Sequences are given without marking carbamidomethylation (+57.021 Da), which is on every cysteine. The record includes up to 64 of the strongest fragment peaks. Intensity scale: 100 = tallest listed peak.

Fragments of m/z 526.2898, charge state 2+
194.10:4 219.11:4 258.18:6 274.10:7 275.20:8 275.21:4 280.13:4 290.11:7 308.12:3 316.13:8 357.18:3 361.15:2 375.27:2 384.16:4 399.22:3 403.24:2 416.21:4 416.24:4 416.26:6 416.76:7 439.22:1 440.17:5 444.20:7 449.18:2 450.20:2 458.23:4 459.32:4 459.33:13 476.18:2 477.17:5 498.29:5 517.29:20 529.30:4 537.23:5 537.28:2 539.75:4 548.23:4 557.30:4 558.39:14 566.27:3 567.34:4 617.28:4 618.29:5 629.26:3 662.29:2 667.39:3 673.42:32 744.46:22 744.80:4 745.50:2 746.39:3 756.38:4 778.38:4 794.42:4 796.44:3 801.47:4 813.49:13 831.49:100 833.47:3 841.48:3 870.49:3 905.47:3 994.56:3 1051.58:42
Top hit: GYSADVALKK
ID confidence: 0.99
Explained intensity: 55%
Cleavages seen: 8 of 9
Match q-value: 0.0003
Fragment matches: 258.18 is y2-NH3; 274.10 is internal SAD; 275.21 is y2; 280.13 is a3; 290.11 is b3-H2O; 308.12 is b3; 357.18 is internal ADVA; 361.15 is b4-H2O; 399.22 is internal DVAL; 416.24 is y8 2+; 459.33 is y4; 476.18 is b5-H2O; 517.29 is precursor-H2O 2+; 558.39 is y5; 673.42 is y6; 744.46 is y7; 813.49 is y8-H2O; 831.49 is y8; 905.47 is b9; 994.56 is y9

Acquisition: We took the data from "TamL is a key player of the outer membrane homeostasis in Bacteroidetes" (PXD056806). The biological material was derived from Flavobacterium johnsoniae. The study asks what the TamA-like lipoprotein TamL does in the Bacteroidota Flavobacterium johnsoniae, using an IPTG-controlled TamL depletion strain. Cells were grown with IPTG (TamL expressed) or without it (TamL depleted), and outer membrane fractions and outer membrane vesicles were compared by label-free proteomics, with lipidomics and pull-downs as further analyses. Experimental condition: medium: CYE medium. Digestion was done with trypsin. Source instrument: timsTOF Pro.